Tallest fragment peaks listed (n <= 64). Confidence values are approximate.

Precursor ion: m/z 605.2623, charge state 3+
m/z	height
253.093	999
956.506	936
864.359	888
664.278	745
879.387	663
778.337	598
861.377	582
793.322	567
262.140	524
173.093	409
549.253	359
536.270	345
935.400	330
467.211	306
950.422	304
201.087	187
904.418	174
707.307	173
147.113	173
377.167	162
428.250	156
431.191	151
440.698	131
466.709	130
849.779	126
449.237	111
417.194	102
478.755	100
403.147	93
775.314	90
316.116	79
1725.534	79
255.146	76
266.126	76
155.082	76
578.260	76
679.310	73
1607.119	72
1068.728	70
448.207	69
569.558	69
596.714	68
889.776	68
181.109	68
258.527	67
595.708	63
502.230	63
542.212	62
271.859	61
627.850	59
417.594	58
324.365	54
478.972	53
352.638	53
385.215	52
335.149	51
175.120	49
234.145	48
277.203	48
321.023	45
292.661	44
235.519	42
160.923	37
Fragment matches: {"147.113": "y1 +K", "262.140": "y2 +D", "377.167": "y3 +D", "448.207": "y4 +A", "549.253": "y5 +T", "664.278": "y6 +D", "793.322": "y7 +E", "864.359": "y8 +A", "935.400": "y9 +A", "578.260": "b4", "707.307": "b5 +E", "778.337": "b6 +A", "879.387": "b7 +T", "950.422": "b8 +A", "266.126": "y5-18^2+", "775.314": "y7-18", "861.377": "b7-18", "431.191": "b7-18^2+", "466.709": "b8-18^2+", "502.230": "b9-18^2+", "155.082": "int AT-18", "173.093": "int AT", "201.087": "int EA", "316.116": "int AED", "403.147": "int DTAD"}
Best candidate: YREEEATAAEDTADDK (0.99)
Mods: none
Elemental formula: C73H112N20O34
Theoretical neutral mass: 1812.7650 Da
Precursor error: +0.0 ppm
Matched intensity: 60%
Cleavages seen: 12 of 15
Source protein: Beta-catenin-like protein 1 (Ctnnbl1, Q9CWL8)
Measured neutral mass: 1812.765 Da

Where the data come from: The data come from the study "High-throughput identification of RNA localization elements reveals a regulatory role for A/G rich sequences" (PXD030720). Sample from Mus musculus. Recorded for this sample: material: RNA pull-down eluate from differentiated neuronal cell lysate; extract: desthiobiotinylated RNA affinity purification. The peptides come from proteins digested with trypsin. Tandem mass spectra were obtained on Q Exactive HF. Charge deconvolution was applied to those fragments whose charge was readable.